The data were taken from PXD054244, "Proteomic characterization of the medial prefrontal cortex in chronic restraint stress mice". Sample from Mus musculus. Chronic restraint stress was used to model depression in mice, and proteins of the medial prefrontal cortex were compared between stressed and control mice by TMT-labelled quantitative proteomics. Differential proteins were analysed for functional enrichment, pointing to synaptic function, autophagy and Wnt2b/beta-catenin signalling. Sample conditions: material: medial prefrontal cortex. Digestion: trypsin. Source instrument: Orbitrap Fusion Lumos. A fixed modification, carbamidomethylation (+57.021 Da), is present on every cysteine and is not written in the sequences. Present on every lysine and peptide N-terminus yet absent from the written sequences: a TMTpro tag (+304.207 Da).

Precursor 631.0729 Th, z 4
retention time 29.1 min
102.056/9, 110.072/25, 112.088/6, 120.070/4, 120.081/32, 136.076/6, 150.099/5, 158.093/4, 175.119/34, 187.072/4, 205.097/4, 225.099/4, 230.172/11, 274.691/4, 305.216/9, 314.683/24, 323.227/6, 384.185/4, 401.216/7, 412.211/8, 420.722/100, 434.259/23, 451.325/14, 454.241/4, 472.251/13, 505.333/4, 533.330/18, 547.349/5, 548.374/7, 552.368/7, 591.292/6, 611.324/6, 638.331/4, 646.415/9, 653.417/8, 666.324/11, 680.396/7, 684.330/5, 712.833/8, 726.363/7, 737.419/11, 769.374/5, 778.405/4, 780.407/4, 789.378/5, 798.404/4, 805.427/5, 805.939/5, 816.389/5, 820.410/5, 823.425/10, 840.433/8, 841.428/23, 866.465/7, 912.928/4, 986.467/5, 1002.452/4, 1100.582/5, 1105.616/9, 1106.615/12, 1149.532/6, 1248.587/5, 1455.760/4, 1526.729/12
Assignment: EVFGETLNESRDPDRAPER
Chance of being right: 99%
Competing matches: n/a
Modified residues: only the fixed ones
Chemical formula: C100[13C]7H170N30[15N]2O38
Monoisotopic mass: 2520.2529 Da
Mass error: +3.8 ppm
Bonds covered: 10 of 18
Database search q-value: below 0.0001
Source protein: BTB/POZ domain-containing protein KCTD16 (Kctd16, Q5DTY9)
Location: 203-221
Assignments:
y1 175.119
y3 401.216
y4 472.251
y5²⁺ 314.683
y7 840.433
y7²⁺ 420.722
b1 434.259
b2 533.330
b3 680.396
b4 737.419
b5 866.465
b12²⁺ 841.428
y1-NH3 158.093
y3-NH3 384.185
y4-H2O 454.241
y5-NH3 611.324
y6-NH3 726.363
y7-NH3²⁺ 412.211
y10-NH3²⁺ 591.292
y12-NH3²⁺ 712.833
y13-NH3²⁺ 769.374
y16-NH3²⁺ 912.928
y17-NH3²⁺ 986.467
a2 505.333
int. GE 187.072
int. FG 205.097
int. PDRAPE 666.324
Imm-E 102.056
Imm-R-NH3 112.088
Imm-F 120.081
tag ion 305.216